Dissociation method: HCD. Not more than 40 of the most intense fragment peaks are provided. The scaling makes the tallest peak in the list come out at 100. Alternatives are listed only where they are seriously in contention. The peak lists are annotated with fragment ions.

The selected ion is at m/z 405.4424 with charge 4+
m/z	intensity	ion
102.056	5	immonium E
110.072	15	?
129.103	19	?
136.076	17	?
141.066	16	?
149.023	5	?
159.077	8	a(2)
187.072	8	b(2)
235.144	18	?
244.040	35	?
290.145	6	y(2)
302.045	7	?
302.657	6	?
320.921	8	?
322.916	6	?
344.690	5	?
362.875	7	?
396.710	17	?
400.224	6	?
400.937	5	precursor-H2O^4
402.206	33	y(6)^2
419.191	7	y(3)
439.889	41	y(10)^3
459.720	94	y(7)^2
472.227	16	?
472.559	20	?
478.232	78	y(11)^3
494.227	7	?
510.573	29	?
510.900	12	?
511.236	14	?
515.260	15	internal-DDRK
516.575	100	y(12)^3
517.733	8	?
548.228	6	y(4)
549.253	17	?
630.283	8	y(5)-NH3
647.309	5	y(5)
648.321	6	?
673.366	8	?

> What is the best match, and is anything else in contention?
  ADDRKDDRVEERD (confidence 99%)

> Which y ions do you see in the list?
y2, y3, y4, y5, y6, y7, y10, y11 and y12.

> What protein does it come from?
Eukaryotic translation initiation factor 3 subunit A (EIF3A, Q14152), residues 1313 to 1325.